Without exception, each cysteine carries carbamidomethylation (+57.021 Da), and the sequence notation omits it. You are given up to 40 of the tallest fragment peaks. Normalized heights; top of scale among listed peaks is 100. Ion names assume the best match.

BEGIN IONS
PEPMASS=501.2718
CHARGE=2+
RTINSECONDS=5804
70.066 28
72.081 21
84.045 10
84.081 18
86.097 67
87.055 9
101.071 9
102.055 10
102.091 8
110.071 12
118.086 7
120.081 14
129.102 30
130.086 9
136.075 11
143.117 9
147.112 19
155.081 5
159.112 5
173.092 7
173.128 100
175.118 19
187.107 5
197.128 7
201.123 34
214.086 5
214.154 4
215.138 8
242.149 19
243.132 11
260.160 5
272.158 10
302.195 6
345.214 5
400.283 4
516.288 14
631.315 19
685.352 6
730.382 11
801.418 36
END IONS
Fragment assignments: 175.118 -> y_1 | 516.288 -> y_4 | 631.315 -> y_5 | 730.382 -> y_6 | 801.418 -> y_7 | 201.123 -> b_2 | 272.158 -> b_3 | 173.128 -> a_2 | 72.081 -> imm V | 84.045 -> imm Q-17 | 86.097 -> imm L/I | 87.055 -> imm N | 101.071 -> imm Q
Putative peptide: SIAVDNVQR
Match confidence: very strong
PTMs: none
Monoisotopic mass: 1000.5302 Da
Precursor mass error: -1.1 ppm
Share of listed intensity explained: 57%
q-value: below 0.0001
Organism: Danio rerio

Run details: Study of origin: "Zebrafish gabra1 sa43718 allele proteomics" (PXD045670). The origin of the sample is Danio rerio. TCA precipitation, PreOmics iST tryptic digestion, C18 nanoLC (180 min gradient), Q Exactive Plus DDA top10 positive mode, label-free spectral counts. Experimental condition: material: whole brain homogenate. Protein digestion was performed with trypsin.